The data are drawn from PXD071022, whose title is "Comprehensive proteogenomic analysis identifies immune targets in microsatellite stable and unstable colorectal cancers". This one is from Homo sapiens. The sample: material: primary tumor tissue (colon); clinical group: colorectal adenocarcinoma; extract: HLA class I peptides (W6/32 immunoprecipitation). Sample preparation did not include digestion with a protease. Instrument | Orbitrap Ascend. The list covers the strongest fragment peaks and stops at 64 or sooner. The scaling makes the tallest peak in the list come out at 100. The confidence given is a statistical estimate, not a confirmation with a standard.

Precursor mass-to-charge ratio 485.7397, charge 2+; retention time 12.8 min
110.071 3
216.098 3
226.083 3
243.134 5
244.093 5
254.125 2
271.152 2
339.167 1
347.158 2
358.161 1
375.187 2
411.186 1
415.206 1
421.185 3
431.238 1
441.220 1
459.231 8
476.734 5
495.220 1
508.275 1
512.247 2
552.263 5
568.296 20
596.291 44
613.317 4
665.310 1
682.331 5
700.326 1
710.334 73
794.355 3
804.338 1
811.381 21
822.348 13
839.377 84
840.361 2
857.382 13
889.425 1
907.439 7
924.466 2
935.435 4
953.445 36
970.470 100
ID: NRSTHNEL - secure, 99%
Modified residues: none
Theoretical neutral mass: 969.4628 Da
Precursor mass error: +2.1 ppm
Intensity explained: 82%
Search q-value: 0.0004
Protein match: Max-interacting protein 1 (MXI1, P50539)
Position in protein: 68-75
Interpreted peaks: imm H 110.07, internal-NE-CO 216.10, internal-NE-H2O 226.08, y2-H2O 243.13, internal-NE 244.09, b2-NH3 254.13, b2 271.15, b6-NH3++ 347.16, y3-NH3 358.16, y3 375.19, b7-H2O++ 411.19, a4 431.24, b4-H2O 441.22, b4 459.23, precursor-H2O++ 476.73, y4-NH3 495.22, y4 512.25, a5 568.30, b5 596.29, y6 700.33, b6 710.33, a7 811.38, b7-NH3 822.35, b7 839.38, precursor 970.47